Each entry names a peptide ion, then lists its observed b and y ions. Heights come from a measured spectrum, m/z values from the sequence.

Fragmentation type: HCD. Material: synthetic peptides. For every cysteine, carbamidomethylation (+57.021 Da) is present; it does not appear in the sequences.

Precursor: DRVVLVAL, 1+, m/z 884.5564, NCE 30
<pre>
Ion at 272.135, int. 100 b2+
Ion at 371.204, int. 60 b3+
Ion at 470.272, int. 100 b4+
Ion at 583.356, int. 160 b5+
Ion at 682.425, int. 150 b6+
Ion at 753.462, int. 180 b7+
Ion at 769.529, int. 999 y7+
</pre>

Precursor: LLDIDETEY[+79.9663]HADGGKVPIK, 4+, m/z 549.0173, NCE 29
<pre>
Ion at 147.113, int. 90 y1+
Ion at 227.175, int. 180 b2+
Ion at 342.202, int. 140 b3+
Ion at 349.732, int. 60 y7++
Ion at 357.250, int. 280 y3+
Ion at 456.318, int. 50 y4+
Ion at 498.904, int. 40 y13+++
Ion at 511.293, int. 20 y10++
Ion at 580.261, int. 70 y15+++
Ion at 617.956, int. 100 y16+++
Ion at 632.808, int. 110 y11++
Ion at 656.298, int. 60 y17+++
Ion at 693.993, int. 70 y18+++
Ion at 697.329, int. 130 y12++
Ion at 698.456, int. 70 y7+
Ion at 747.853, int. 370 y13++
Ion at 812.374, int. 200 y14++
Ion at 869.888, int. 999 y15++
Ion at 884.520, int. 30 y9+
Ion at 926.430, int. 80 y16++
Ion at 983.943, int. 80 y17++
Ion at 1021.579, int. 20 y10+
</pre>

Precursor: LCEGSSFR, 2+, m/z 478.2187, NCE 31
<pre>
Ion at 175.119, int. 60 y1+
Ion at 274.122, int. 190 b2+
Ion at 322.187, int. 30 y2+
Ion at 403.165, int. 20 b3+
Ion at 409.219, int. 60 y3+
Ion at 421.677, int. 150 y7++
Ion at 496.251, int. 70 y4+
Ion at 553.273, int. 599 y5+
Ion at 682.315, int. 999 y6+
Ion at 842.346, int. 420 y7+
</pre>

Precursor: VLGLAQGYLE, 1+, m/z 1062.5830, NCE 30
<pre>
Ion at 213.160, int. 260 b2+
Ion at 261.145, int. 290 y2+
Ion at 270.181, int. 999 b3+
Ion at 383.265, int. 280 b4+
Ion at 454.302, int. 320 b5+
Ion at 582.361, int. 220 b6+
Ion at 609.288, int. 340 y5+
Ion at 639.382, int. 260 b7+
Ion at 680.325, int. 160 y6+
Ion at 802.446, int. 360 b8+
</pre>

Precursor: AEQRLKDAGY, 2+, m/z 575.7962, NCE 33
<pre>
Ion at 182.081, int. 909 y1+
Ion at 201.087, int. 330 b2+
Ion at 239.103, int. 679 y2+
Ion at 421.230, int. 380 b7++
Ion at 456.749, int. 559 b8++
Ion at 475.756, int. 539 y8++
Ion at 485.247, int. 999 b4+
Ion at 598.331, int. 320 b5+
Ion at 726.426, int. 529 b6+
Ion at 841.453, int. 729 b7+
Ion at 912.490, int. 330 b8+
Ion at 950.505, int. 340 y8+
Ion at 969.511, int. 310 b9+
</pre>

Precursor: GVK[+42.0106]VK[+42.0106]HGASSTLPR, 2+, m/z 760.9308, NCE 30
<pre>
Ion at 157.097, int. 30 b2+
Ion at 175.119, int. 50 y1+
Ion at 272.172, int. 280 y2+
Ion at 327.203, int. 919 b3+
Ion at 385.256, int. 70 y3+
Ion at 426.271, int. 210 b4+
Ion at 463.246, int. 150 y9++
Ion at 486.303, int. 20 y4+
Ion at 548.299, int. 240 y10++
Ion at 573.336, int. 60 y5+
Ion at 596.377, int. 150 b5+
Ion at 597.833, int. 160 y11++
Ion at 660.367, int. 150 y6+
Ion at 673.875, int. 20 b13++
Ion at 682.886, int. 490 y12++
Ion at 731.405, int. 150 y7+
Ion at 732.420, int. 100 y13++
Ion at 733.436, int. 220 b6+
Ion at 788.426, int. 869 y8+
Ion at 790.457, int. 80 b7+
Ion at 861.494, int. 70 b8+
Ion at 925.485, int. 999 y9+
Ion at 1095.591, int. 599 y10+
Ion at 1194.659, int. 290 y11+
Ion at 1249.690, int. 70 b12+
Ion at 1364.765, int. 60 y12+
</pre>

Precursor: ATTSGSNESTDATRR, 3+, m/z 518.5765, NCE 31
<pre>
Ion at 173.092, int. 150 b2+
Ion at 175.119, int. 30 y1+
Ion at 252.156, int. 40 y4++
Ion at 403.709, int. 60 y7++
Ion at 468.231, int. 30 y8++
Ion at 503.305, int. 70 y4+
Ion at 525.252, int. 50 y9++
Ion at 568.768, int. 120 y10++
Ion at 597.279, int. 539 y11++
Ion at 640.795, int. 799 y12++
Ion at 691.319, int. 999 y13++
Ion at 741.843, int. 60 y14++
</pre>

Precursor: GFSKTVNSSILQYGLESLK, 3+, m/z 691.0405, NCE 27
<pre>
Ion at 147.113, int. 210 y1+
Ion at 205.097, int. 50 b2+
Ion at 260.197, int. 150 y2+
Ion at 292.129, int. 30 b3+
Ion at 347.229, int. 120 y3+
Ion at 367.695, int. 30 b7++
Ion at 405.224, int. 60 y7++
Ion at 411.211, int. 30 b8++
Ion at 420.224, int. 30 b4+
Ion at 454.727, int. 60 b9++
Ion at 469.253, int. 50 y8++
Ion at 476.271, int. 110 y4+
Ion at 511.269, int. 60 b10++
Ion at 525.795, int. 100 y9++
Ion at 567.811, int. 40 b11++
Ion at 589.356, int. 90 y5+
Ion at 620.340, int. 60 b6+
Ion at 631.841, int. 30 b12++
Ion at 646.377, int. 709 y6+
Ion at 713.372, int. 50 b13++
Ion at 734.383, int. 80 b7+
Ion at 809.440, int. 999 y7+
Ion at 821.415, int. 40 b8+
Ion at 908.447, int. 350 b9+
Ion at 934.012, int. 50 y17++
Ion at 937.499, int. 579 y8+
Ion at 1021.531, int. 440 b10+
Ion at 1050.583, int. 529 y9+
Ion at 1134.615, int. 110 b11+
Ion at 1163.667, int. 50 y10+
Ion at 1262.674, int. 40 b12+
</pre>

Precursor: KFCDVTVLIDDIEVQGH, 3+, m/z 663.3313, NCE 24
<pre>
Ion at 156.077, int. 90 y1+
Ion at 213.098, int. 180 y2+
Ion at 341.157, int. 190 y3+
Ion at 341.680, int. 60 y6++
Ion at 376.176, int. 50 b6++
Ion at 399.193, int. 10 y7++
Ion at 425.710, int. 190 b7++
Ion at 436.201, int. 20 b3+
Ion at 440.225, int. 330 y4+
Ion at 456.707, int. 30 y8++
Ion at 482.252, int. 490 b8++
Ion at 513.249, int. 190 y9++
Ion at 538.794, int. 200 b9++
Ion at 569.268, int. 619 y5+
Ion at 569.791, int. 100 y10++
Ion at 596.308, int. 20 b10++
Ion at 650.297, int. 90 b5+
Ion at 653.821, int. 100 b11++
Ion at 682.352, int. 220 y6+
Ion at 710.363, int. 40 b12++
Ion at 751.344, int. 200 b6+
Ion at 774.884, int. 40 b13++
Ion at 797.379, int. 340 y7+
Ion at 850.413, int. 929 b7+
Ion at 912.406, int. 999 y8+
Ion at 963.497, int. 789 b8+
Ion at 1025.490, int. 360 y9+
Ion at 1076.581, int. 90 b9+
Ion at 1138.574, int. 70 y10+
Ion at 1191.608, int. 20 b10+
Ion at 1306.635, int. 100 b11+
</pre>

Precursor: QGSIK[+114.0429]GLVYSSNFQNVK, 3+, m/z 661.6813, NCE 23
<pre>
Ion at 147.113, int. 140 y1+
Ion at 186.087, int. 50 b2+
Ion at 246.181, int. 60 y2+
Ion at 273.119, int. 40 b3+
Ion at 360.224, int. 140 y3+
Ion at 375.201, int. 30 y6++
Ion at 399.727, int. 120 b7++
Ion at 418.717, int. 50 y7++
Ion at 449.261, int. 240 b8++
Ion at 462.233, int. 130 y8++
Ion at 488.283, int. 160 y4+
Ion at 530.793, int. 130 b9++
Ion at 543.764, int. 440 y9++
Ion at 574.309, int. 90 b10++
Ion at 593.299, int. 110 y10++
Ion at 617.825, int. 30 b11++
Ion at 628.341, int. 70 b5+
Ion at 635.351, int. 300 y5+
Ion at 674.846, int. 20 b12++
Ion at 678.351, int. 30 y12++
Ion at 685.363, int. 30 b6+
Ion at 748.381, int. 40 b13++
Ion at 749.394, int. 390 y6+
Ion at 798.447, int. 220 b7+
Ion at 812.410, int. 30 b14++
Ion at 836.426, int. 639 y7+
Ion at 855.962, int. 20 y14++
Ion at 869.431, int. 30 b15++
Ion at 897.515, int. 380 b8+
Ion at 899.478, int. 60 y15++
Ion at 923.458, int. 999 y8+
Ion at 927.989, int. 40 y16++
Ion at 1060.579, int. 70 b9+
Ion at 1086.521, int. 819 y9+
Ion at 1185.590, int. 130 y10+
</pre>

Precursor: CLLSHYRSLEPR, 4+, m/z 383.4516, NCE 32
<pre>
Ion at 175.119, int. 310 y1+
Ion at 272.172, int. 999 y2+
Ion at 274.122, int. 30 b2+
Ion at 306.152, int. 40 b5++
Ion at 353.189, int. 350 y8+++
Ion at 379.219, int. 80 y6++
Ion at 382.200, int. 240 y9+++
Ion at 419.895, int. 100 y10+++
Ion at 460.751, int. 440 y7++
Ion at 474.238, int. 60 b4+
Ion at 529.281, int. 250 y8++
Ion at 572.797, int. 869 y9++
Ion at 601.330, int. 70 y5+
Ion at 629.339, int. 220 y10++
</pre>